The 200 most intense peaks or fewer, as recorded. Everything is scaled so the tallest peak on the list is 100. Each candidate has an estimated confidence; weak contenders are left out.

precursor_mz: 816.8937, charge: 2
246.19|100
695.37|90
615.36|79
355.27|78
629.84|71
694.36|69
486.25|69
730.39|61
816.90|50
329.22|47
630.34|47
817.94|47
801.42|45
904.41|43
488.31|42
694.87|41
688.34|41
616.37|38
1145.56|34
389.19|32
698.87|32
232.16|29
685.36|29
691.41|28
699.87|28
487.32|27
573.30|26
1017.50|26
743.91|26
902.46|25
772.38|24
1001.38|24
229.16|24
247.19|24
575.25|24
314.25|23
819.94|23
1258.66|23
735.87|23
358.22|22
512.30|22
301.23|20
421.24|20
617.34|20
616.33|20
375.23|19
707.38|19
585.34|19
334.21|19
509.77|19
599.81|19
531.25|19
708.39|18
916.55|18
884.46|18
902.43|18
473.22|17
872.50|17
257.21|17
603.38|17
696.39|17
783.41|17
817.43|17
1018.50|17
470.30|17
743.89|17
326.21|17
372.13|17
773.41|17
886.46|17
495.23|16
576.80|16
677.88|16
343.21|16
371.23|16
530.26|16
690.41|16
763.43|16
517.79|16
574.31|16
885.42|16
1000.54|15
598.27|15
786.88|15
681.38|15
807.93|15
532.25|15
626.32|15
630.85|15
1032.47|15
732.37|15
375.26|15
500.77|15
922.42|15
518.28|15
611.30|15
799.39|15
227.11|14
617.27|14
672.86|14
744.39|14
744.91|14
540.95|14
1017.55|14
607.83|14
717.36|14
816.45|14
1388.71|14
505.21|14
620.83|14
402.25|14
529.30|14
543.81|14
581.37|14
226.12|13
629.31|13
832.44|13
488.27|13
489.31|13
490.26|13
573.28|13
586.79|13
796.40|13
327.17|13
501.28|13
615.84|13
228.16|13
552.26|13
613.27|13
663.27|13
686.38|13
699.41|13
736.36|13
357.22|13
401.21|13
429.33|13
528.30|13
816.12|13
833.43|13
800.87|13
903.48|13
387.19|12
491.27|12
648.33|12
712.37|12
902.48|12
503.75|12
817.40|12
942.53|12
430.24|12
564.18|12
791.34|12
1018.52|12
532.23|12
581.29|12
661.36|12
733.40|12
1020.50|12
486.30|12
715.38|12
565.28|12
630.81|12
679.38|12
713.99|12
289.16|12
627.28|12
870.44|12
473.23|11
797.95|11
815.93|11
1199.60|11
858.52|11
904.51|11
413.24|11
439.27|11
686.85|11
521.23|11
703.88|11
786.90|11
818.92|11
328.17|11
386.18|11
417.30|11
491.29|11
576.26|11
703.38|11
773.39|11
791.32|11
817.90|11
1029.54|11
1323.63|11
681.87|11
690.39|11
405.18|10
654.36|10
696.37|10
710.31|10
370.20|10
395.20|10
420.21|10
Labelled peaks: 246.19 y2, 615.36 b5, 355.27 b3, 486.25 b4, 730.39 b6, 801.42 b7, 488.31 y4, 616.37 y5, 1145.56 b10, 1017.50 b9, 902.46 b8, 229.16 y2-NH3, 1258.66 b11, 358.22 y3-NH3, 375.23 y3, 884.46 b8-H2O, 783.41 b7-H2O, 1018.50 y9, 807.93 prec-H2O(2+), 617.27 y5 iso1, 832.44 y7, 489.31 y4 iso1, 903.48 y8, 712.37 b6-H2O
Peptide call: LIQMEDATDQIEVQ
ID confidence: 99%
Mods: none
Precursor error: +1.0 ppm
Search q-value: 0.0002
Source protein: V-type proton ATPase subunit a, vacuolar isoform (VPH1, P32563)
Location: 121-134
Specificity: one end was not made by the enzyme
Order taken from the database: L1-Q3, V13-Q14

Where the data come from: The analysed material came from Saccharomyces cerevisiae. Sample conditions: strain: BY4741; material: isolated vacuoles; genotype: wild type; time: stationary phase. The protease used was trypsin. The fragment scans are low resolution (about ±0.5 m/z).